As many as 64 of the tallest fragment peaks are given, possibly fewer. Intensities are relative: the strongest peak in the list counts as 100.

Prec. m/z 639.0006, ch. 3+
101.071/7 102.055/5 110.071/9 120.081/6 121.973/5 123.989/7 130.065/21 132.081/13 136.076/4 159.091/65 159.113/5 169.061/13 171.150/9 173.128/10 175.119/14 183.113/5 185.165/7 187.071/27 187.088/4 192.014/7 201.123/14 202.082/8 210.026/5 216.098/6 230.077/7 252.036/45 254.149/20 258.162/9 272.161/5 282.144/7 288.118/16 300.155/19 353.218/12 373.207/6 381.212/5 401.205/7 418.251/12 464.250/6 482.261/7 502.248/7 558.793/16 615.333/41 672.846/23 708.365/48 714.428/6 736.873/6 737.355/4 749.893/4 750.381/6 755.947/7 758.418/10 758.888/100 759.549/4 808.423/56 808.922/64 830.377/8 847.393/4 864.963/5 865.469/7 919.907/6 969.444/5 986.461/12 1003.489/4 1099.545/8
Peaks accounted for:
175.119: y1
418.251: y3
847.393: y7
1003.489: y9
502.248: y9^2
558.793: y10^2
615.333: y11^2
672.846: y12^2
708.365: y13^2
758.888: y14^2
808.423: y15^2
864.963: y16^2
187.071: b2
300.155: b3
830.377: y7-17
986.461: y9-17
1099.545: y10-17
750.381: y14-17^2
169.061: b2-18
282.144: b3-18
381.212: b4-18
482.261: b5-18
102.055: a1
272.161: a3
173.128: VT-28 internal
183.113: VT-18 internal
201.123: VT internal
288.118: TAD internal
401.205: TADI internal
808.922: y15^2 iso1
865.469: y16^2 iso1
Putative peptide: EGIVTADIIGVANEDSRR - secure
PTMs: none
Molecular formula: C79H135N25O30
Mass error: -0.4 ppm
Matched intensity: 62%
Backbone bonds with an ion: 11 of 17

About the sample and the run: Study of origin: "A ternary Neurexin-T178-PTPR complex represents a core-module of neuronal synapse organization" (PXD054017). The study's record names Mus musculus and Rattus norvegicus. Protease: trypsin.